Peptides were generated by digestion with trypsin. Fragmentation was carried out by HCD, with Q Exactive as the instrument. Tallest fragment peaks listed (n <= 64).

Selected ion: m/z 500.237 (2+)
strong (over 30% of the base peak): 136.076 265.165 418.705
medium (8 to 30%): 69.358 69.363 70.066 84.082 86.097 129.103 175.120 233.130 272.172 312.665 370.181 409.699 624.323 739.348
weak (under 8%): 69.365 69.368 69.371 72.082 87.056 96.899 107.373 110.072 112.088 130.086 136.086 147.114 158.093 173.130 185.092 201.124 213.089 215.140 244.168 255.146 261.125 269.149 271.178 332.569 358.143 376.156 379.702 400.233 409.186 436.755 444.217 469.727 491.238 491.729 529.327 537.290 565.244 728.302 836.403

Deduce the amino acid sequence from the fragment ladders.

In neutral form, the 2+ precursor at m/z 500.237 has a mass of 998.459 Da.

Stepping through the y ions from the C-terminus, beginning from water plus a proton (19.018):
y1 175.120: +156.102 = R
y2 272.172: +97.052 = P
y3 400.233: +128.061 = Q
y4 537.290: +137.057 = H
y5 624.323: +87.033 = S
y6 739.348: +115.025 = D
y7 836.403: +97.055 = P
Between the last y ion and the whole peptide (MH+): 163.06 = Y

Beginning at a proton (1.007), read the b ions from the N-terminus:
b2 261.125: +260.118 = a gap (could be L/I + M(+15.99), or P + Y, in either order)
b 728.302: +467.177 = a gap, left open
The gap from the last b ion to the whole peptide (MH+, less water) is 253.15, which corresponds to a gap (could be P + R, in either order)

With a calculated mass of 998.457 Da, YPDSHQPR is the matched peptide.

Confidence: 99%
Fragment annotation:
- 175.120: y_1
- 272.172: y_2
- 400.233: y_3
- 537.290: y_4
- 269.149: y_4++
- 624.323: y_5
- 312.665: y_5++
- 739.348: y_6
- 370.181: y_6++
- 836.403: y_7
- 418.705: y_7++
- 261.125: b_2
- 728.302: b_6
- 158.093: y_1-NH3
- 255.146: y_2-NH3
- 409.699: y_7-H2O++
- 358.143: b_3-H2O
- 233.130: a_2
- 491.729: prec-NH3++
- 185.092: int(PD-CO)
- 213.089: int(PD)
- 70.066: Imm-P
- 110.072: Imm-H
- 112.088: Imm-R-NH3
- 136.076: Imm-Y